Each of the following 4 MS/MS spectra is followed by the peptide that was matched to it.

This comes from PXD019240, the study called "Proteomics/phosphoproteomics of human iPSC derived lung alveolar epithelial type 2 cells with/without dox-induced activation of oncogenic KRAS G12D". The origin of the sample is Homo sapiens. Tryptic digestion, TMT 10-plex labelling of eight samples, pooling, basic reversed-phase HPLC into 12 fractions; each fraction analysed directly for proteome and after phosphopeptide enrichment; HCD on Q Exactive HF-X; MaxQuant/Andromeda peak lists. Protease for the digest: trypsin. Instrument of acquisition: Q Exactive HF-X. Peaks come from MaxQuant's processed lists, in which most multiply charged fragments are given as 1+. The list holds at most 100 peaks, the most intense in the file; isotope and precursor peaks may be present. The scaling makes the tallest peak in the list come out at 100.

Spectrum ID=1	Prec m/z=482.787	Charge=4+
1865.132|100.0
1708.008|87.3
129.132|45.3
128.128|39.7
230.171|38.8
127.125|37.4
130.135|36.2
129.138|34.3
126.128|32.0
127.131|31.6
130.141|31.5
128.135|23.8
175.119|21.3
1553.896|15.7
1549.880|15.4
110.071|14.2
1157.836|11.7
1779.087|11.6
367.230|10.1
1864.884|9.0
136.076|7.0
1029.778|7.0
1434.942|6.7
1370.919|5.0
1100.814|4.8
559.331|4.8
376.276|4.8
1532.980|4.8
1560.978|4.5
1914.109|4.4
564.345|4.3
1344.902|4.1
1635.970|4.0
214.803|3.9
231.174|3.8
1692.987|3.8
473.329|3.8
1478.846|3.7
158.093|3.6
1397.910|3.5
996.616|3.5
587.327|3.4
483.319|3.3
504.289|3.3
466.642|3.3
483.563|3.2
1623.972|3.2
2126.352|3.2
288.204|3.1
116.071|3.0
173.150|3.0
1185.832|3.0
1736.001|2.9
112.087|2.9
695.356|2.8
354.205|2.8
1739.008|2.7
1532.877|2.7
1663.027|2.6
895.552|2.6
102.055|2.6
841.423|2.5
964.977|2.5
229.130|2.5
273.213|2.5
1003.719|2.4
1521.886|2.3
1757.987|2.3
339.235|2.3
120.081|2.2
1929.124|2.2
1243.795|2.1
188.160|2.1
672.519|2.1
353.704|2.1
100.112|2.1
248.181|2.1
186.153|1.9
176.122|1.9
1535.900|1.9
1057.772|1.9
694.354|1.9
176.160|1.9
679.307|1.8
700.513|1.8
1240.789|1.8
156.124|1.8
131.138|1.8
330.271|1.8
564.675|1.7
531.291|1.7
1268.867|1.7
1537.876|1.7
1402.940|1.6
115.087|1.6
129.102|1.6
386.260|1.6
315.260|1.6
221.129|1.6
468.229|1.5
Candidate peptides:
1. [TMT6plex]-LK[TMT6plex]K[TMT6plex]QM[Oxidation]EYER (confidence 90%)
Intensity explained: 50%; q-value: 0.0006; Measured neutral mass: 1927.119 Da
Fragment matches:
immonium E	102.055
immonium R-NH3	112.087
tag reporter	126.128
tag reporter	127.125
tag reporter	127.131
tag reporter	128.128
tag reporter	128.135
tag reporter	129.132
tag reporter	129.138
tag reporter	130.135
tag reporter	130.141
tag reporter	131.138
immonium Y	136.076
y1-NH3	158.093
y1	175.119
y1 M+1	176.122
tag ion	230.171
tag ion M+1	231.174
a1	315.260
a2	672.519
y5-CH4SO	679.307
b2	700.513
a3	1029.778
b3	1057.772
a4	1157.836
b4	1185.832
b5-CH4SO	1268.867
b6-CH4SO	1397.910
y8-CH4SO	1521.886
b7-CH4SO	1560.978
b8-H2O	1736.001

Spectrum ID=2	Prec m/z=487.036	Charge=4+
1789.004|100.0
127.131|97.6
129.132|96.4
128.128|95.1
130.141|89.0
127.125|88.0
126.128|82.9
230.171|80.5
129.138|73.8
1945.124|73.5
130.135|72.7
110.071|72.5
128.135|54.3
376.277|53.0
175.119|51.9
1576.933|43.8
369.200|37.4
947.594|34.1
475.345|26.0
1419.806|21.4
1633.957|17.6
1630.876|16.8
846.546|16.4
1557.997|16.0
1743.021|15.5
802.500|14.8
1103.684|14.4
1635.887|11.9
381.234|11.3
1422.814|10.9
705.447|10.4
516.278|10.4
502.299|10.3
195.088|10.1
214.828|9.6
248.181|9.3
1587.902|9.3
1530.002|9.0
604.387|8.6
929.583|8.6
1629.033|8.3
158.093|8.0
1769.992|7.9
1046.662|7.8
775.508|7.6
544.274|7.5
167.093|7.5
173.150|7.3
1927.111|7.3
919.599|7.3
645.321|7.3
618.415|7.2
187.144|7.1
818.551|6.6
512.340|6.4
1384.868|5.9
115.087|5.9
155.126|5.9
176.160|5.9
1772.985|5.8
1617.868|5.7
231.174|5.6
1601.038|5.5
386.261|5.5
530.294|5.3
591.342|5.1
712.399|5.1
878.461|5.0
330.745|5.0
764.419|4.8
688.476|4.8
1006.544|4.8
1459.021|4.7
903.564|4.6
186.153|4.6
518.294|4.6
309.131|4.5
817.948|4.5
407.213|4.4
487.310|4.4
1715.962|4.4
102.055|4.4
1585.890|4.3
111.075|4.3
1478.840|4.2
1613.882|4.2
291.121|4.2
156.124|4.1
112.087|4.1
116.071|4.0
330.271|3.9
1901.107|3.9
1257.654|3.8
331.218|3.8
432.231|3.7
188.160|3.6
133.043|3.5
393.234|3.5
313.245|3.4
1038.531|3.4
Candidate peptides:
1. [TMT6plex]-TK[TMT6plex]WTK[TMT6plex]EDGHR (confidence 99%)
Intensity explained: 61%; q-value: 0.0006; Measured neutral mass: 1944.115 Da
Fragment matches:
immonium E	102.055
immonium H	110.071
immonium H M+1	111.075
immonium R-NH3	112.087
tag reporter	126.128
tag reporter	127.125
tag reporter	127.131
tag reporter	128.128
tag reporter	128.135
tag reporter	129.132
tag reporter	129.138
tag reporter	130.135
tag reporter	130.141
y1-NH3	158.093
y1	175.119
tag ion	230.171
tag ion M+1	231.174
b1	331.218
y3	369.200
b2	688.476
y8	1257.654
b7	1576.933
b8	1633.957
prec	1945.124

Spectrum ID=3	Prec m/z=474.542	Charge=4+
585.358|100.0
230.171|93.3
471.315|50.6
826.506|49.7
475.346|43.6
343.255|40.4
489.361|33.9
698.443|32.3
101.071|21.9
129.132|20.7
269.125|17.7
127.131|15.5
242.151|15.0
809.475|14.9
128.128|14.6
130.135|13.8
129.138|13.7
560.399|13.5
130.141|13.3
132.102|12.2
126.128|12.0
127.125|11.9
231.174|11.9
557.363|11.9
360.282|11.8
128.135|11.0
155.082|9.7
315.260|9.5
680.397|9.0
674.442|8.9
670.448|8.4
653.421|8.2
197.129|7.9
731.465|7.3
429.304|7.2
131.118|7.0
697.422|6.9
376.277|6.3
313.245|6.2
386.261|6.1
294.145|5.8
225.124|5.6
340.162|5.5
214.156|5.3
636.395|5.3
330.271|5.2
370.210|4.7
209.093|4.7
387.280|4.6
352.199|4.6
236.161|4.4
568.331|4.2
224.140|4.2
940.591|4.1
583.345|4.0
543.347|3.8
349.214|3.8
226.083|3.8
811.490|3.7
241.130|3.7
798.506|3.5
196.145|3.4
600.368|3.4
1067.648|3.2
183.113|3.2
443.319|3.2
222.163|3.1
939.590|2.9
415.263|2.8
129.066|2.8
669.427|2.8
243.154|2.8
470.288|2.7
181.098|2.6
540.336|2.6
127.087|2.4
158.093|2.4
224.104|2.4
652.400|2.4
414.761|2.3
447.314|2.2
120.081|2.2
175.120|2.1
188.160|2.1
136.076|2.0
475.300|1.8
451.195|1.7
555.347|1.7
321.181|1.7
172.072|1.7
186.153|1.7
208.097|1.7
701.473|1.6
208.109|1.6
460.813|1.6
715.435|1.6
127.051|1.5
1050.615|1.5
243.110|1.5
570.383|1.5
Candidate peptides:
1. [TMT6plex]-LQNLQLQPGNAK[TMT6plex]L (confidence 99%)
Intensity explained: 77%; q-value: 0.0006; Measured neutral mass: 1894.139 Da
Fragment matches:
immonium Q	101.071
tag reporter	126.128
PG-CO internal	127.087
tag reporter	127.125
tag reporter	127.131
tag reporter	128.128
tag reporter	128.135
tag reporter	129.132
tag reporter	129.138
tag reporter	130.135
tag reporter	130.141
y1	132.102
PG internal	155.082
GN internal	172.072
LQ-CO internal	214.156
tag ion	230.171
tag ion M+1	231.174
LQ internal	242.151
QN internal	243.110
LQ internal M+1	243.154
PGN internal	269.125
a1	315.260
PGNA internal	340.162
b1	343.255
QLQ internal	370.210
y6++	414.761
AK[TMT6plex] internal	429.304
a2	443.319
prec-NH3++++	470.288
b2	471.315
y2	489.361
NAK[TMT6plex] internal	543.347
a3	557.363
y3	560.399
b3-NH3	568.331
b3	585.358
GNAK[TMT6plex] internal	600.368
a4	670.448
y4	674.442
PGNAK[TMT6plex] internal	697.422
b4	698.443
y5	731.465
a5	798.506
b5-NH3	809.475
y6-NH3	811.490
b5	826.506
b6	939.590
b7-NH3	1050.615
b7	1067.648

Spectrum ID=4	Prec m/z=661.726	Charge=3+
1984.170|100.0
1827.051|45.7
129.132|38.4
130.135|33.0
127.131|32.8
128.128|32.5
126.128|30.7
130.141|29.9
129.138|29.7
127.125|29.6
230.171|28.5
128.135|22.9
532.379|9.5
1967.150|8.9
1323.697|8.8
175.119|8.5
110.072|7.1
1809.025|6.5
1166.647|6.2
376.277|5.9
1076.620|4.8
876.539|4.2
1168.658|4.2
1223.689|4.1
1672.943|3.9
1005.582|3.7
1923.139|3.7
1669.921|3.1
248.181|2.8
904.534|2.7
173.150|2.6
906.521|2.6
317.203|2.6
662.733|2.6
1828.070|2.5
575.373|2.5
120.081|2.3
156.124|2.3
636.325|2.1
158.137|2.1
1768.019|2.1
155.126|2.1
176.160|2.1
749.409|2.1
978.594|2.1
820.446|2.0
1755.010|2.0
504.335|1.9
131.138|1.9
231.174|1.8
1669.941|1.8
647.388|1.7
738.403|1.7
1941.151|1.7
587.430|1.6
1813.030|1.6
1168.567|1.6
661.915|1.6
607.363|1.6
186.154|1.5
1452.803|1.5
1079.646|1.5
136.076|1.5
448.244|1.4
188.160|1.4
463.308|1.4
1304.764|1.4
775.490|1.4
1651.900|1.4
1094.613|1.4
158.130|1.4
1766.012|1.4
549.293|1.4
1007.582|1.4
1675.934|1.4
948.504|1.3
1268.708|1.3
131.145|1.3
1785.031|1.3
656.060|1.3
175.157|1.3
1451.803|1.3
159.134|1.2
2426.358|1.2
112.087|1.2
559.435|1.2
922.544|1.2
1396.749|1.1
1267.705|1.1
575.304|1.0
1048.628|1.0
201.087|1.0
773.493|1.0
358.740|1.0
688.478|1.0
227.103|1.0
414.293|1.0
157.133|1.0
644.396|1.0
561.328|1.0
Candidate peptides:
1. [TMT6plex]-K[TMT6plex]EGMTAFVEK[TMT6plex]R (confidence 99%)
Intensity explained: 56%; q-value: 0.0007; Measured neutral mass: 1982.156 Da
Fragment matches:
immonium R-NH3	112.087
immonium F	120.081
tag reporter	126.128
tag reporter	127.125
tag reporter	127.131
tag reporter	128.128
tag reporter	128.135
tag reporter	129.132
tag reporter	129.138
tag reporter	130.135
tag reporter	130.141
tag reporter	131.138
tag reporter	131.145
y1	175.119
tag ion	230.171
tag ion M+1	231.174
b2++	358.740
y2	532.379
a1	559.435
b1	587.430
y3-NH3	644.396
a2	688.478
b3	773.493
a4	876.539
b4	904.534
y6	978.594
b5	1005.582
a6	1048.628
b6	1076.620
y7	1079.646
b7	1223.689
y9	1267.705
y9 M+1	1268.708
y10	1396.749
b9	1451.803
b9 M+1	1452.803